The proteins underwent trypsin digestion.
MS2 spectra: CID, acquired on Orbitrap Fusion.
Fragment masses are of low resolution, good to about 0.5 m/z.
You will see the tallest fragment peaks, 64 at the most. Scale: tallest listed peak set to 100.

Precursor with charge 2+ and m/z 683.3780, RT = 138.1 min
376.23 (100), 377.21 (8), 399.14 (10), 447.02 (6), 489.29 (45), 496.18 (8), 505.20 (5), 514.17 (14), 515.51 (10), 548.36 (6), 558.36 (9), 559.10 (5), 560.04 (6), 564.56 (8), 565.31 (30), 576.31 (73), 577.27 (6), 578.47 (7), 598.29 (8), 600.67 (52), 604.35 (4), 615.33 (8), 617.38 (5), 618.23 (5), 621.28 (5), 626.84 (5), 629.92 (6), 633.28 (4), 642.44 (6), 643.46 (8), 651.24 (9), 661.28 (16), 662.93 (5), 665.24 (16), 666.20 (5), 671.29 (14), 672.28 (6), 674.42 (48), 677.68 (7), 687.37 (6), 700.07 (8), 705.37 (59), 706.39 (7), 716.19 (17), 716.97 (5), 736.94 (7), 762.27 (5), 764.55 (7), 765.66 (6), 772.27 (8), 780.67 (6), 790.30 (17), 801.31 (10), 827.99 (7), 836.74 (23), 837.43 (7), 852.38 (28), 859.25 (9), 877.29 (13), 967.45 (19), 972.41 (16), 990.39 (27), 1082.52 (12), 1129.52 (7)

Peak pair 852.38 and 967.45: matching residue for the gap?
The match is aspartate (D): gap 115.07, residue mass 115.03.

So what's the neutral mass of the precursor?
Mass (neutral) 1364.741 Da, computed as (m/z − 1.00728) × 2.

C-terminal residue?
Lysine (K).

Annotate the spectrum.
y1 at 376.23; y2 at 489.29; y3 at 576.31; y4 at 705.37; y5 at 852.38; y6 at 967.45; y7 at 1082.52; y8++ at 598.29; y9++ at 626.84; b4 at 399.14; b5 at 514.17; b6 at 661.28; b7 at 790.30; b8 at 877.29; b9 at 990.39; y3-H2O at 558.36; y4-H2O at 687.37; b5-H2O at 496.18; b7-H2O at 772.27; b8-H2O at 859.25; b9-H2O at 972.41; a6 at 633.28; a7 at 762.27; precursor-H2O++ at 674.42; y1 iso1 at 377.21; y3 iso1 at 577.27; y4 iso1 at 706.39

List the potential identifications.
{"LGLDDFESLK[+229.1629]": "almost certain"}

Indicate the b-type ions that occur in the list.
b4, b5, b6, b7, b8 and b9.

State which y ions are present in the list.
y1, y2, y3, y4, y5, y6, y7, y8 and y9.